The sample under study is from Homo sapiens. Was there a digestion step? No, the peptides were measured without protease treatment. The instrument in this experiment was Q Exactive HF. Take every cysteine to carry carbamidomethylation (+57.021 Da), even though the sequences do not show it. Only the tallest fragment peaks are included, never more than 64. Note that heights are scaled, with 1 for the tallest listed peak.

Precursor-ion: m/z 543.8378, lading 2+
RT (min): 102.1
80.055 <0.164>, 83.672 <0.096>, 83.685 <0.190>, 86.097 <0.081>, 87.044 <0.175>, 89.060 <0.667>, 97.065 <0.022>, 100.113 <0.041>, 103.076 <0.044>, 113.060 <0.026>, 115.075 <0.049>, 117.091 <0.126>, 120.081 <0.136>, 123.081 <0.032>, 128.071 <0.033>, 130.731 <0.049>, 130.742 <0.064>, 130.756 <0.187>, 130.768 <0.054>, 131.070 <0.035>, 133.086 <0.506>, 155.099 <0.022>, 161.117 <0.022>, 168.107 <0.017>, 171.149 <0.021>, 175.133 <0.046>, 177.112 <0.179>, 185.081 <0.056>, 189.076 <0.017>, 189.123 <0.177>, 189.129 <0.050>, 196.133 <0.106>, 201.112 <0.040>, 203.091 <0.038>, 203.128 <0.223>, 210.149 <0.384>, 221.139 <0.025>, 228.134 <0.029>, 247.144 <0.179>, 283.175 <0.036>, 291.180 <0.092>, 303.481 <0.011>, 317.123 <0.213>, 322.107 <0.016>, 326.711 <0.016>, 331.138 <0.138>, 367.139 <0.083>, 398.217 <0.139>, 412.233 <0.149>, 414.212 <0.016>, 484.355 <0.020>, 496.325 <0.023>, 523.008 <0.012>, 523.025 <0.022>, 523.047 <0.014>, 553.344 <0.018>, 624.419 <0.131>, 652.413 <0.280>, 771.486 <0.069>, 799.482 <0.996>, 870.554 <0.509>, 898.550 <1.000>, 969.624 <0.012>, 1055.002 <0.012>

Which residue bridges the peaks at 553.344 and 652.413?
With a residue mass of 99.068, valine (V) matches the gap of 99.069.

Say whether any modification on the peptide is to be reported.
Yes, namely acetylation on the N-terminus.

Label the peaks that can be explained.
898.550 is b8; 799.482 is b7; 870.554 is a8; 652.413 is b6; 189.123 is y2; 120.081 is F immonium; 624.419 is a6; 86.097 is L/I immonium; 771.486 is a7; 496.325 is b4; 553.344 is b5; 326.711 is b6^2

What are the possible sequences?
1. [+42.0106]-ALLRGVFVVA (0.99)

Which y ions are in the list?
y2.